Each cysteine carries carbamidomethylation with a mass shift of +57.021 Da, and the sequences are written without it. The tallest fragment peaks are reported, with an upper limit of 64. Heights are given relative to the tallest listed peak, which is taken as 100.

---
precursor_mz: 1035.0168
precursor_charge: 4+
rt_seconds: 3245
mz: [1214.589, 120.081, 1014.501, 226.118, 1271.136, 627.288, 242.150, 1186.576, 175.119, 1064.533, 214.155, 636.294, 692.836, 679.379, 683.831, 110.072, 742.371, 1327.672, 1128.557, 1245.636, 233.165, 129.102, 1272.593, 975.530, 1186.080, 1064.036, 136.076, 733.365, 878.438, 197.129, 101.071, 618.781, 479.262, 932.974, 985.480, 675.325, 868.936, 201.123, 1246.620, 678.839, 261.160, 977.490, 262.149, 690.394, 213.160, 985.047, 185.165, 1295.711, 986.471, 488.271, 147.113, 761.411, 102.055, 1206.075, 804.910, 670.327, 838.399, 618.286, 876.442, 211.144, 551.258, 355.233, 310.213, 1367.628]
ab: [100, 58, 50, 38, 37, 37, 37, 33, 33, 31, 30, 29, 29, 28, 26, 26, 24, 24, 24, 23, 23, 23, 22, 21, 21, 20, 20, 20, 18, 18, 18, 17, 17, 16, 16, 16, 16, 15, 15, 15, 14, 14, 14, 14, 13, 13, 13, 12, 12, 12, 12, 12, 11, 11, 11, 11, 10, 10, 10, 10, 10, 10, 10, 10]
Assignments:
175.12  y_1 +R
690.39  y_6
975.53  y_8 +ER
488.27  y_8(2+)
804.91  y_13(2+)
868.94  y_14(2+) +Q
932.97  y_15(2+) +Q
1014.50  y_16(2+) +Y
1064.04  y_17(2+) +V
1128.56  y_18(2+) +E
1186.08  y_19(2+) +D
1214.59  y_20(2+) +G
1271.14  y_21(2+) +L
1327.67  y_22(2+) +L
242.15  b_2 +QI
355.23  b_3 +I
636.29  b_10(2+)
692.84  b_11(2+) +L
742.37  b_12(2+) +V
479.26  y_8-18(2+)
1206.08  y_20-17(2+)
627.29  b_10-18(2+)
1367.63  b_11-17
683.83  b_11-18(2+)
733.37  b_12-18(2+)
101.07  a_1
214.16  a_2
185.17  internal-LV-28
201.12  internal-SL
213.16  internal-LV
233.17  internal-FI-28
261.16  internal-FI
102.06  imm(E)
110.07  imm(H)
120.08  imm(F)
136.08  imm(Y)
1064.53  y_17(2+) iso1
1186.58  y_19(2+) iso1
ID: QIIQFCHQESLVLLGDEVYQQNIYQDERPFISAR (almost certain)
Formula: C184H282N50O57S; Error: -1.1 ppm; Intensity explained: 70%; Cleavages seen: 17 of 33; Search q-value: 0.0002; Precursor neutral mass: 4136.038 Da; Order taken from the database: Q1-I2, Q4-S10, N22-D26, E27-R28, P29-A33

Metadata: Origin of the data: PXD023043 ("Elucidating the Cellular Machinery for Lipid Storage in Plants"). The sample is from Nicotiana benthamiana. Sample conditions: material: leaf GFP affinity capture eluate; extract: GFP-Trap pull-down, in-gel trypsin digest. Protein cleavage by trypsin. The peptides were measured on Q Exactive.